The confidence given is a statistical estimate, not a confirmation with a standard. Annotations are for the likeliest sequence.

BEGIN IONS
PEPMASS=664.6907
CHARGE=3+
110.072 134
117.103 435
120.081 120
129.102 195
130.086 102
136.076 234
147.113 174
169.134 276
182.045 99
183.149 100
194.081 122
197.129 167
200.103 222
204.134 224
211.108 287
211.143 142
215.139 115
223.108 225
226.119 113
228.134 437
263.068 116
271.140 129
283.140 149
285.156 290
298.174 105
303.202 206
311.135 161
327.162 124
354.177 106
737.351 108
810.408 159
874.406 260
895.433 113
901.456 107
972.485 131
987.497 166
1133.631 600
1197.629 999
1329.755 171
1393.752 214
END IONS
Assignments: imm(H) 110.072; y(1)-18 129.102; y(1)-17 130.086; y(1) 147.113; internal PV-28 169.134; internal PL-28 183.149; internal PV 197.129; internal GAA 200.103; y(2) 204.134; b(2)-17 211.108; internal PL 211.143; b(2) 228.134; internal GAAA 271.140; b(3) 285.156; internal TPV 298.174; y(3) 303.202; y(7) 737.351; y(8)-64 810.408; y(8) 874.406; y(9) 987.497; y(11)-64 1133.631; y(11) 1197.629; y(13)-64 1329.755; y(13) 1393.752
Candidate: VQGAAATPVPLLHAM(+15.99)TDVGK
Estimated probability: 0.99
Modifications: oxidation on M15
Calculated mass: 1991.0510 Da
Matched intensity: 70%
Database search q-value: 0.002
Measured neutral mass: 1991.050 Da
Peptide ends: one end was not made by the enzyme
Order not fixed by the main ion series: V1-Q2, A4-T7, P8-V9, P10-L11, A14-D17

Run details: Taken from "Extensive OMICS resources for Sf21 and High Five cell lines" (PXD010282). The study covers Spodoptera frugiperda and Trichoplusia ni. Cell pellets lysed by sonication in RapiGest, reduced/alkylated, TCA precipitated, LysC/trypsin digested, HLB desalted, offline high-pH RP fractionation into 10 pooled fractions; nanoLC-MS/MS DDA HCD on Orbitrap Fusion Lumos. The sample: strain: Sf21; material: cells; extract: tryptic peptides, high pH reversed-phase prefractionated; method: MaxQuant Andromeda peak list, HCD FTMS. The digest was prepared with trypsin. Note that fragments of known charge are reported as if singly charged.